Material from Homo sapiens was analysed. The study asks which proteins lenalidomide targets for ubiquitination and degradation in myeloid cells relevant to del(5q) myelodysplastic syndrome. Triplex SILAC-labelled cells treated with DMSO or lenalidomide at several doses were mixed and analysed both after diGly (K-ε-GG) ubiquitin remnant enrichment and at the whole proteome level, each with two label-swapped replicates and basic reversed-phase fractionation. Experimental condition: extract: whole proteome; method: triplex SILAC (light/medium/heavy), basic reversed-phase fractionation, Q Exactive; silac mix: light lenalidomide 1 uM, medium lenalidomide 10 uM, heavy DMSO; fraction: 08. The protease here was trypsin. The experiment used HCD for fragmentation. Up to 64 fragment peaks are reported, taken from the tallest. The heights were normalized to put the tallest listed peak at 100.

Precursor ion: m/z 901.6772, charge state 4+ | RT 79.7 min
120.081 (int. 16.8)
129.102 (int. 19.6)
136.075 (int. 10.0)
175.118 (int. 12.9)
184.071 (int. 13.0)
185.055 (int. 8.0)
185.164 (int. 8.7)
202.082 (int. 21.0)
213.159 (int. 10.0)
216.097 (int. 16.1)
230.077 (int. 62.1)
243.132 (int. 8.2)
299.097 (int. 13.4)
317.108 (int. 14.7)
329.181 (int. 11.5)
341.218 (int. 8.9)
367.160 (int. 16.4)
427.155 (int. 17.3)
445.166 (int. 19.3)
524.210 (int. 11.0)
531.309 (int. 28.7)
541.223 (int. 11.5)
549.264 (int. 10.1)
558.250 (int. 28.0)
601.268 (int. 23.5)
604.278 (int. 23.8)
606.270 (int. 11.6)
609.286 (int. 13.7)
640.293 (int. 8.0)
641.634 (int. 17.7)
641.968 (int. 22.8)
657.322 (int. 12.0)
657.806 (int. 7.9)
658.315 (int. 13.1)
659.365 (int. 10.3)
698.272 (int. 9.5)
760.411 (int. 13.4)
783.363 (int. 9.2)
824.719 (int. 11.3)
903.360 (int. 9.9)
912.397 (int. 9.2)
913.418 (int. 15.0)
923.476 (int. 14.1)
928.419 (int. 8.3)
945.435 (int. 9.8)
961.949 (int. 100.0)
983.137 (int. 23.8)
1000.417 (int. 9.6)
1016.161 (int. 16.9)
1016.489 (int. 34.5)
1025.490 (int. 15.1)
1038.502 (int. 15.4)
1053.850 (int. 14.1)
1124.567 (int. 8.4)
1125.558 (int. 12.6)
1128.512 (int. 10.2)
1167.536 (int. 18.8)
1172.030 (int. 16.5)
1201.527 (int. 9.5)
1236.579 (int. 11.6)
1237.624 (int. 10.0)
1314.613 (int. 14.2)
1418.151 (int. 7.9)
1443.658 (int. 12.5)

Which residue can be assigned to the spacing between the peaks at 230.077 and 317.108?
The separation is 87.031, consistent with serine (S) at residue mass 87.032.

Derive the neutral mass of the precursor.
With 1.00728 as the proton mass, (m/z − 1.00728) × 4 = 3602.680 Da.

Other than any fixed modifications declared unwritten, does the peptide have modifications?
Modifications to report: none.

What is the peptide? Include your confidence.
{"NDSQLVIEAYKSGFEPPGDIEFEDYTQPMKR": "99%"}

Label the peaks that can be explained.
120.081 = imm(F), 136.075 = imm(Y), 175.118 = y1, 185.164 = internal LV-CO, 202.082 = a2, 213.159 = internal LV, 216.097 = internal SQ, 230.077 = b2, 243.132 = internal IE, 299.097 = b3-H2O, 317.108 = b3, 329.181 = internal SQL, 341.218 = internal QLV, 367.160 = internal PPGD, 427.155 = b4-H2O, 445.166 = b4, 531.309 = y4, 541.223 = b5-NH3, 558.250 = b5, 609.286 = y15³⁺, 640.293 = b6-NH3, 641.634 = y16³⁺, 641.968 = y16³⁺ isotope, 657.322 = b6, 657.806 = y10²⁺, 659.365 = y5, 760.411 = y6, 913.418 = y15²⁺, 923.476 = y7, 945.435 = y24³⁺, 961.949 = y16²⁺, 983.137 = y25³⁺, 1016.161 = y26³⁺, 1016.489 = y26³⁺ isotope, 1038.502 = y8, 1053.850 = y27³⁺, 1125.558 = y29³⁺, 1128.512 = y19²⁺, 1167.536 = y9, 1172.030 = y20²⁺, 1314.613 = y10, 1443.658 = y11

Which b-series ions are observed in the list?
b2, b3, b4, b5 and b6.